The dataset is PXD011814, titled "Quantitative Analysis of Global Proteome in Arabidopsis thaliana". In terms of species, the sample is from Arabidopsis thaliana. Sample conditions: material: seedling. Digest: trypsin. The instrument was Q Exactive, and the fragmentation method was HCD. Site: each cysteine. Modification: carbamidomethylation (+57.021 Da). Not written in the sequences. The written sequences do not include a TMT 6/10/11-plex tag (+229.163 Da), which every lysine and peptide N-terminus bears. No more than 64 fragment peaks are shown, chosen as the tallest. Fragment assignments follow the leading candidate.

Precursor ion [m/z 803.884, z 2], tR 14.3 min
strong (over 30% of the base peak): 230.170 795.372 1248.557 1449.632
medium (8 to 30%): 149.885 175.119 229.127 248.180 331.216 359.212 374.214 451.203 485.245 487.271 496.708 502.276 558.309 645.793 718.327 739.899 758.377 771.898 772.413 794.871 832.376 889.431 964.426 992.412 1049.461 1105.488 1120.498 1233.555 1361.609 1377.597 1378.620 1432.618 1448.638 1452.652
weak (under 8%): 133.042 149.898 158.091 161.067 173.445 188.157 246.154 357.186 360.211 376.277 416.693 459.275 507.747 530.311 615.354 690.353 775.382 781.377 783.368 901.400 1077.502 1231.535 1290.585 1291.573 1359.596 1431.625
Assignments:
795.372 precursor-NH3++
230.170 cleaved tag
1248.557 y11+
359.212 b1+
992.412 b6+
487.271 b2+
175.119 y1+
1120.498 y10+
1105.488 b7+
1233.555 b8+
558.309 b3+
1049.461 y9+
331.216 a1+
832.376 b5+
794.871 precursor-H2O++
374.214 y4+
1361.609 b10+
889.431 y8+
485.245 y5-NH3+
502.276 y5+
229.127 y2-NH3+
615.354 y6+
158.091 y1-NH3+
1231.535 y11-NH3+
775.382 y7+
459.275 a2+
246.154 y2+
1290.585 b9+
1077.502 a7+
530.311 a3+
133.042 imm C(cam)
357.186 y4-NH3+
Shortlist: {"Q(+0.98)QACNCIQGAAR": "99%"}
Monoisotopic mass: 1605.7555 Da | Cleavages seen: 11 of 11 | Measured neutral mass: 1605.753 Da